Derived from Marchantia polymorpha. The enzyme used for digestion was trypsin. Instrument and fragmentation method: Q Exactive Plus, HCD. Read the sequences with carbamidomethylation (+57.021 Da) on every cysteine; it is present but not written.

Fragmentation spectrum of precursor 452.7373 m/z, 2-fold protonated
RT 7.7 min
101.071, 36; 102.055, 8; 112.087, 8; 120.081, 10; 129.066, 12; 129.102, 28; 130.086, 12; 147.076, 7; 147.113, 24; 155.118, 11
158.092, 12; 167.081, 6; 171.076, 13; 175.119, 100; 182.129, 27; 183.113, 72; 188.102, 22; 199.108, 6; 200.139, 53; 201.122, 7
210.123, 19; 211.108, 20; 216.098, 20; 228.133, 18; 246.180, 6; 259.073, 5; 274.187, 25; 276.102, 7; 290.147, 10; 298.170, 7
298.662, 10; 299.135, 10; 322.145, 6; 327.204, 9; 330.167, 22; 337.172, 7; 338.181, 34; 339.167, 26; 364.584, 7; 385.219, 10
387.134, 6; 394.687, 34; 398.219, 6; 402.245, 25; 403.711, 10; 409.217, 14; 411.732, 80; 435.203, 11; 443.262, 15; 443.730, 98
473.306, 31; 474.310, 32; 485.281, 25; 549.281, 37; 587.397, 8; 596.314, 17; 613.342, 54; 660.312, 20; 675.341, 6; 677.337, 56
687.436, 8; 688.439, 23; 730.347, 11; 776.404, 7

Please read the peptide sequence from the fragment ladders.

From precursor m/z 452.7373 and charge 2+, the neutral mass comes to 903.460 Da.

y series read C-terminus first; origin at water plus a proton (19.018):
y1 175.119: +156.101 = R
y2 274.187: +99.068 = V
y3 402.245: +128.058 = Q
y4 549.281: +147.036 = M(+15.99)
y5 677.337: +128.056 = Q
y6 776.404: +99.067 = V
From: last y ion; to: whole peptide (MH+); difference: 128.06 = Q

We read the b series from the N-terminus, starting from a proton (1.007):
b2 228.133: +227.126 = a gap that may be A + R, or L/I + N, or Q + V (this step gives no order)
b? 730.347: +502.214 = a gap that this step does not resolve
Subtract the last b ion from the whole peptide (MH+, less water): 156.11 = R

Match: QVQM(ox)QVR, calculated mass 903.460 Da.

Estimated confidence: 99%
What each peak is: a1+ (101.071), imm R-NH3 (112.087), y1-NH3+ (158.092), y1+ (175.119), a2+ (200.139), b2-H2O+ (210.123), b2-NH3+ (211.108), b2+ (228.133), y2+ (274.187), internal QM(ox) (276.102), b3-H2O+ (338.181), y5++ (339.167), y3-NH3+ (385.219), y3+ (402.245), prec-H2O++ (443.730), y4-CH4SO+ (485.281), y4+ (549.281), y5-CH4SO+ (613.342), y5-NH3+ (660.312), y5+ (677.337), b6+ (730.347), y6+ (776.404)